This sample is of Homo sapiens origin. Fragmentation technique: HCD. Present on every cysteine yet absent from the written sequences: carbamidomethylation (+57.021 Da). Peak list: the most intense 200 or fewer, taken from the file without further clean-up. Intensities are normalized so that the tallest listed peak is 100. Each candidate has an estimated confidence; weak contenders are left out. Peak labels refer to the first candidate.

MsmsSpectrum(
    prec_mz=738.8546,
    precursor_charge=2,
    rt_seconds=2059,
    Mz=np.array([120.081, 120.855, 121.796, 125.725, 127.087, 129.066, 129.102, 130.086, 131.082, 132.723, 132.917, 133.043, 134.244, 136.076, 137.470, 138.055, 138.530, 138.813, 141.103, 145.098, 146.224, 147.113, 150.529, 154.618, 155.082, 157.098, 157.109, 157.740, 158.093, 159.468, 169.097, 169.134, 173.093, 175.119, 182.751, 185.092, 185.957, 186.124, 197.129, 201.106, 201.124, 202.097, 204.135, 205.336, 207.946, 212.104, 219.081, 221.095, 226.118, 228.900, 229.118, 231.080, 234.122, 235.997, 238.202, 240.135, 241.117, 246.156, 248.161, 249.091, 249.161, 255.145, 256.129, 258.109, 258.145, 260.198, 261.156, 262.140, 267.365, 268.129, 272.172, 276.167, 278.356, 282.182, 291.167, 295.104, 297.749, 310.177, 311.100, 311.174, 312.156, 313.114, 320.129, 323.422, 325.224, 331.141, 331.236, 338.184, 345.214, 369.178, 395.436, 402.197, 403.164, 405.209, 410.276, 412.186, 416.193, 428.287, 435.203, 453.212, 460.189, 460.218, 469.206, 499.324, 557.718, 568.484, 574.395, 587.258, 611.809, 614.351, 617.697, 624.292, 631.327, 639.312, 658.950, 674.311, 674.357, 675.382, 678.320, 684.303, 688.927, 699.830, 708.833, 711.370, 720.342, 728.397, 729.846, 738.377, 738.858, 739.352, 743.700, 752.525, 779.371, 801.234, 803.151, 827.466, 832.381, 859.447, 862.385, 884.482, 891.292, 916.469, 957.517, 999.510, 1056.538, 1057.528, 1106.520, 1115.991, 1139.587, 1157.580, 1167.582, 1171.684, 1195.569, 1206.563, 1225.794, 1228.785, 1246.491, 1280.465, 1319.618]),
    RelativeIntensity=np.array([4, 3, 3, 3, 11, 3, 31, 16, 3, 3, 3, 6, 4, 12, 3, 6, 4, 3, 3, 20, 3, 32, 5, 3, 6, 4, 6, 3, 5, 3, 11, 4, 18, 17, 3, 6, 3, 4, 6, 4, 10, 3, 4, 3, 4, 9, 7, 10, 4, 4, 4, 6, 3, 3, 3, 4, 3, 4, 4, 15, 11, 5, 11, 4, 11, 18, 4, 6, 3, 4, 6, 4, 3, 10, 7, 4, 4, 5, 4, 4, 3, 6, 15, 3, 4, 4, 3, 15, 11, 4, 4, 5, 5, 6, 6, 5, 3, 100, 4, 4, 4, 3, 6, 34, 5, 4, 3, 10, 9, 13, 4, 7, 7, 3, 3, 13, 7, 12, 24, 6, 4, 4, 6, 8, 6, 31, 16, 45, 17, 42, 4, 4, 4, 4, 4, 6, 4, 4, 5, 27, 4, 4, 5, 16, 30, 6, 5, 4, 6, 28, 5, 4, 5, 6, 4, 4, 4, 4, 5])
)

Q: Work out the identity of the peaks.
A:
y1+	147.113
y2+	260.198
y3+	331.236
y4+	428.287
y5+	499.324
y6+	614.351
y7+	728.397
y8+	827.466
y9+	884.482
y10+	999.510
y11+	1056.538
y12+	1157.580
b2+	173.093
b3+	320.129
y1-H2O+	129.102
y1-NH3+	130.086
y4-H2O+	410.276
y7-NH3+	711.370
y12-H2O+	1139.587
b2-H2O+	155.082
b3-CH4SO+	256.129
b4-H2O+	403.164
b5-H2O+	460.189
a2+	145.098
prec-H2O++	729.846
prec++	738.858
int(AP-CO)	141.103
int(GV)	157.098
int(AP)	169.097
int(AM[Oxidation])	219.081
int(M[Oxidation]T-CO)	221.095
int(M[Oxidation]T-H2O)	231.080
int(APA)	240.135
int(M[Oxidation]T)	249.091
int(PAL)	282.182

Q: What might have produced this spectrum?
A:
1. TAM[Oxidation]TGDGVNDAPALK	high, 99%

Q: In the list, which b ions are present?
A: b2 and b3.

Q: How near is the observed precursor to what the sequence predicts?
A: The computed m/z is 738.8536; the error is therefore +1.4 ppm.